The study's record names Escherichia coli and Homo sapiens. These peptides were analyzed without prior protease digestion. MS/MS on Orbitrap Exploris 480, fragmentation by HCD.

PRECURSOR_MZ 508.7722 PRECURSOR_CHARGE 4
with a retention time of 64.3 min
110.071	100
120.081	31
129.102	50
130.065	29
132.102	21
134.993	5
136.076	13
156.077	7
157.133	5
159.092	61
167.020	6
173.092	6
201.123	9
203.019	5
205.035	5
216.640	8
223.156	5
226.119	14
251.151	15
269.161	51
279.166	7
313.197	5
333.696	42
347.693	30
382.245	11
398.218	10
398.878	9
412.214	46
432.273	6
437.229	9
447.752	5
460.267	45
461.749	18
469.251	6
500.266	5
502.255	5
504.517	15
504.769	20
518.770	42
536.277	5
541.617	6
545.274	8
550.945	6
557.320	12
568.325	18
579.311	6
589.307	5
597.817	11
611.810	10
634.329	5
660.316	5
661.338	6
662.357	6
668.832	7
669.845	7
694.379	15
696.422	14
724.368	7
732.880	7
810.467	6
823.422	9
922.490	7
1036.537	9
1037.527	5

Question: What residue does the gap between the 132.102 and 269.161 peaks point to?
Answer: Between the peaks lies a gap of 137.059, matching histidine (H), for which the residue mass is 137.059.

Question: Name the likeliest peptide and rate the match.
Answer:
#1 GRVFPHEVNWNKWIHL - 99%

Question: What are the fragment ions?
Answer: 110.071 (immonium H), 159.092 (immonium W), 269.161 (y2), 412.214 (b7++), 460.267 (b4), 518.770 (b9++), 120.081 (immonium F), 347.693 (b6++), 132.102 (y1), 504.769 (prec-NH3++++ 13C), 461.749 (b8++), 568.325 (y4), 504.517 (prec-NH3++++), 694.379 (b6), 251.151 (y2-H2O), 696.422 (y5), 557.320 (b5), 382.245 (y3), 611.810 (b10++), 437.229 (int(WIH)), 1036.537 (b9), 823.422 (b7), 668.832 (b11++), 724.368 (b12-NH3++), 279.166 (b5++), 669.845 (y10++), 732.880 (b12++), 922.490 (b8), 550.945 (b13+++), 810.467 (y6), 432.273 (a4), 661.338 (y10-NH3++), 634.329 (b15+++), 313.197 (b3), 660.316 (b11-NH3++)